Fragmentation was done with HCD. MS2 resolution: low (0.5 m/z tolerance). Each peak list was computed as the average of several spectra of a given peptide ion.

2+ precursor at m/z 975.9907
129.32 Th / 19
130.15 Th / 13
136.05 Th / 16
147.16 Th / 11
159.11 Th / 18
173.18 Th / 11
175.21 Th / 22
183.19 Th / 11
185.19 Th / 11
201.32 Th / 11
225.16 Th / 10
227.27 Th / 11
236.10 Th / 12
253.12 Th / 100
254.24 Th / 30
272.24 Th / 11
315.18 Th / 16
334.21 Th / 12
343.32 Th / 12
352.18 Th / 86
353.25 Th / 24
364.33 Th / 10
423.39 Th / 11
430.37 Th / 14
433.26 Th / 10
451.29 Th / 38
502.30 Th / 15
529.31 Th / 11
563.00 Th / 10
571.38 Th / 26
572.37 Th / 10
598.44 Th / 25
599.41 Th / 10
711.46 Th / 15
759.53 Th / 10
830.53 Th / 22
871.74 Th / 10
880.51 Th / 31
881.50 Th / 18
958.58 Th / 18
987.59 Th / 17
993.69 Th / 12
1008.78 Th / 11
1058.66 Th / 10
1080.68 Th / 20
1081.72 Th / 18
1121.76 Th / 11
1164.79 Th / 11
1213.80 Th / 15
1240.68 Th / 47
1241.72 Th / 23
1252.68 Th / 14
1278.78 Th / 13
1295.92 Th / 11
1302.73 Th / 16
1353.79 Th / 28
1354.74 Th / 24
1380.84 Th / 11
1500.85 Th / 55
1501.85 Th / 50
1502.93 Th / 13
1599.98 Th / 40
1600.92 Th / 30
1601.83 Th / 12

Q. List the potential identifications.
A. {"DHVVFLC[Carbamidomethyl]SLGYTEAAIR": "99%"}

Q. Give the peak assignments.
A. 136.05 [Imm-Y] | 175.21 [y1] | 225.16 [a2] | 253.12 [b2] | 334.21 [b3-H2O] | 352.18 [b3] | 353.25 [b3 13C] | 423.39 [a4] | 430.37 [y4] | 433.26 [b4-H2O] | 451.29 [b4] | 598.44 [b5] | 599.41 [b5 13C] | 711.46 [b6] | 880.51 [y8] | 881.50 [y8 13C] | 958.58 [b8] | 993.69 [y9] | 1080.68 [y10] | 1081.72 [y10 13C] | 1240.68 [y11] | 1241.72 [y11 13C] | 1353.79 [y12] | 1354.74 [y12 13C] | 1500.85 [y13] | 1501.85 [y13 13C] | 1599.98 [y14] | 1600.92 [y14 13C]

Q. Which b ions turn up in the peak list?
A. b2, b3, b4, b5, b6 and b8.

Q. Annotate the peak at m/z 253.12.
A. Ion b2 is the peak at m/z 253.12: the first 2 residues (DH), charge 1+.

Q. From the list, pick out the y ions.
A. y1, y4, y8, y9, y10, y11, y12, y13 and y14.

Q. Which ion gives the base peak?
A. The peak at m/z 253.12 belongs to b2, i.e. the first 2 residues (DH), charge 1+.